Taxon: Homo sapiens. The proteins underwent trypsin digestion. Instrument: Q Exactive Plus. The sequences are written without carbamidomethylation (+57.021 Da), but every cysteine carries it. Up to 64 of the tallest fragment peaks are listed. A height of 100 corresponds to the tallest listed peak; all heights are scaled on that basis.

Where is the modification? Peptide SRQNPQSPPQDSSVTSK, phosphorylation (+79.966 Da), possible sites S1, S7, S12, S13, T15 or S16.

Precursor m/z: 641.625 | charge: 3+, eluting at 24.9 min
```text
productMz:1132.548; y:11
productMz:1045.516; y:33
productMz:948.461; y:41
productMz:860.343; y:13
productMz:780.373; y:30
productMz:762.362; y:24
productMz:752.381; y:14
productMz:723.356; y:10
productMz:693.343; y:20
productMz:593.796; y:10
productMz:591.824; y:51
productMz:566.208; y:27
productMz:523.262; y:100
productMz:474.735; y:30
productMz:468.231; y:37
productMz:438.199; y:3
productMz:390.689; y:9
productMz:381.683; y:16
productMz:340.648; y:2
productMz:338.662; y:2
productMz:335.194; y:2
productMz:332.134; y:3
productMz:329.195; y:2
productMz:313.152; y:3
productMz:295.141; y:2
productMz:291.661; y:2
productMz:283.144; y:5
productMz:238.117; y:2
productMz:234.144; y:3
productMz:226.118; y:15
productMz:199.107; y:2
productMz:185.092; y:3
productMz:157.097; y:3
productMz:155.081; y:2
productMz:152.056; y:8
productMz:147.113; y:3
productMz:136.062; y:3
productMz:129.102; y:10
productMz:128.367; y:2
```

Site = S1; peptide = S[+79.9663]RQNPQSPPQDSSVTSK. ion(s): b5(2+) at 332.134, b4 at 566.208 and y11 at 1132.548 | fits: S1 | does not fit: S7. y10(2+) at 523.262, y9 at 948.461 and y10 at 1045.516 can be matched with the modification on S1, but not with it on S12. Judged by y10(2+) at 523.262, y9 at 948.461 and y10 at 1045.516, the fit is to S1 and not to S13.

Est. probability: 0.99
Fragment assignments: y1-18 = 129.102 | y1 = 147.113 | internal SP-28 = 157.097 | internal SP = 185.092 | internal PQ = 226.118 | y2 = 234.144 | b5-98(2+) = 283.144 | internal PQS-18 = 295.141 | internal PQS = 313.152 | b5(2+) = 332.134 | y3 = 335.194 | b7-98(2+) = 390.689 | internal PPQD = 438.199 | b4-98 = 468.231 | y9(2+) = 474.735 | y10(2+) = 523.262 | b4 = 566.208 | b6-98 = 693.343 | y7 = 723.356 | b7-98 = 780.373 | b7-18 = 860.343 | y9 = 948.461 | y10 = 1045.516 | y11 = 1132.548